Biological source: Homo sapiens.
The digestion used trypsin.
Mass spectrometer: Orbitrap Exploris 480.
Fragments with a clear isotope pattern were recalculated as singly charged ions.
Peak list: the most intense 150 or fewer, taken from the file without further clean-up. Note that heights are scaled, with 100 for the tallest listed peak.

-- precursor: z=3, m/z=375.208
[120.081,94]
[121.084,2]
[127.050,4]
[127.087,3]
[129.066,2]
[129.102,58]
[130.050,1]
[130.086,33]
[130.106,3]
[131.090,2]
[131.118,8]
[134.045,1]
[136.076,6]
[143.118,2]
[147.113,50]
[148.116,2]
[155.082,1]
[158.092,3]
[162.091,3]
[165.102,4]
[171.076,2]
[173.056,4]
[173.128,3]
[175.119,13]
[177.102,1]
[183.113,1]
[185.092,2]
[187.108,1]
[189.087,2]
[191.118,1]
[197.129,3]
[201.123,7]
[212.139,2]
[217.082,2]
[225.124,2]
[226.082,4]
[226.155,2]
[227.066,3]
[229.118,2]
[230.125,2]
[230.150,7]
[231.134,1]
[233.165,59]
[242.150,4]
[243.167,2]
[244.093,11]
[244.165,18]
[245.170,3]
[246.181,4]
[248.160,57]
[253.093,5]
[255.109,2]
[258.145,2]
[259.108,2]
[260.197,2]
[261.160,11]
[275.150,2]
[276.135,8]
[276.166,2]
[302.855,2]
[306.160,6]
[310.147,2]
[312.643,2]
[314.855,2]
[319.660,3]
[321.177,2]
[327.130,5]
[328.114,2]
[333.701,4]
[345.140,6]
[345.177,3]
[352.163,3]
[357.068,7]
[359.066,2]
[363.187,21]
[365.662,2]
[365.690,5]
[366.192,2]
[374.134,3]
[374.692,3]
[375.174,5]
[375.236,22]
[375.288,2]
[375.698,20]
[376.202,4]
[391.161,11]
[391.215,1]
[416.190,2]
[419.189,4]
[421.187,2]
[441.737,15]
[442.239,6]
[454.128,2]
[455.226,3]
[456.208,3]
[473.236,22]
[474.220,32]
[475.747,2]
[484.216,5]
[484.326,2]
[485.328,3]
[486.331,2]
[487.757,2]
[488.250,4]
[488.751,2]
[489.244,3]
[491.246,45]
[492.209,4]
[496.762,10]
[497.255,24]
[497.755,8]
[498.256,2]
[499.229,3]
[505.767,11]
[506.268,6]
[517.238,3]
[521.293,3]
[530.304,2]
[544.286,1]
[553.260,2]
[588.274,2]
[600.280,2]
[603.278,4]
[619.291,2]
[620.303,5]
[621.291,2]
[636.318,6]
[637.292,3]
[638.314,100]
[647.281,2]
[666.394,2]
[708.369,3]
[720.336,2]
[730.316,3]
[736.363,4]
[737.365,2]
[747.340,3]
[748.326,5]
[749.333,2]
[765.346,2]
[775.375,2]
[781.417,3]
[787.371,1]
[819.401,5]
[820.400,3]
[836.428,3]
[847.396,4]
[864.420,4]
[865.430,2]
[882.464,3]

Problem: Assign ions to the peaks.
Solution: [(147.113, "y(1) +K"), (246.181, "y(2) +V"), (666.394, "y(5) +RYT"), (333.701, "y(5)(2+)"), (781.417, "y(6) +N(deam)"), (391.215, "y(6)(2+)"), (882.464, "y(7) +T"), (441.737, "y(7)(2+)"), (505.767, "y(8)(2+) +Q"), (242.150, "b(2) +IQ"), (129.102, "y(1)-H2O"), (130.086, "y(1)-NH3"), (496.762, "y(8)-H2O(2+)"), (497.255, "y(8)-NH3(2+)"), (225.124, "b(2)-NH3"), (136.076, "immonium Y"), (130.106, "y(1)-H2O M+1"), (131.090, "y(1)-NH3 M+1"), (148.116, "y(1) M+1"), (442.239, "y(7)(2+) M+1"), (497.755, "y(8)-NH3(2+) M+1"), (498.256, "y(8)-NH3(2+) M+2"), (506.268, "y(8)(2+) M+1")]

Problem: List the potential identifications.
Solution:
#1 IQTN(deam)RYTVK (confidence 98%)

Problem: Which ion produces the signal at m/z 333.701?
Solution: The ion at m/z 333.701 is y(5)(2+), corresponding to the last 5 residues (RYTVK), charge 2+.

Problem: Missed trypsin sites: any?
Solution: 1, after R5.

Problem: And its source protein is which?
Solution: Serine-protein kinase ATM (ATM, Q13315), residues 2432 to 2440.

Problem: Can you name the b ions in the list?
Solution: b2.